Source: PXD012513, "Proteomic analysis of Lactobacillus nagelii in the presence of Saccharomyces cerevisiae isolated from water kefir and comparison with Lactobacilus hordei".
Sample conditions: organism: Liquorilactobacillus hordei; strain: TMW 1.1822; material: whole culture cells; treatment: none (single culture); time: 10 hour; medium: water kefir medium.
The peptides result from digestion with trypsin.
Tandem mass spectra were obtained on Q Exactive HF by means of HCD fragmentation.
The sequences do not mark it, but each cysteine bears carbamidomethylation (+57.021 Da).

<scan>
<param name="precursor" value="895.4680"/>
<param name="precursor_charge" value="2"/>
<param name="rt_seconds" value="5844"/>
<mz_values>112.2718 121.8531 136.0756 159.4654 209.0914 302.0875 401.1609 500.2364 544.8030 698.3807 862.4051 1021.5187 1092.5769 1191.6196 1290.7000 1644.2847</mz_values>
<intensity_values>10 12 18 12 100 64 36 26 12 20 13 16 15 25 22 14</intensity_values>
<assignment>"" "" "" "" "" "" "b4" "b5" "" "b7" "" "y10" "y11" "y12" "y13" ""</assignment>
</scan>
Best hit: DVADVVVADGFTGNAVLK - probable, 90%
Mods: none
Elemental formula: C79H128N20O27
Precursor mass error: -2.4 ppm
Protein: Phosphate acyltransferase (plsX, A0A3Q8CCI9)
Residues: 217-234
Protein's organism: Liquorilactobacillus hordei
Measured neutral mass: 1788.921 Da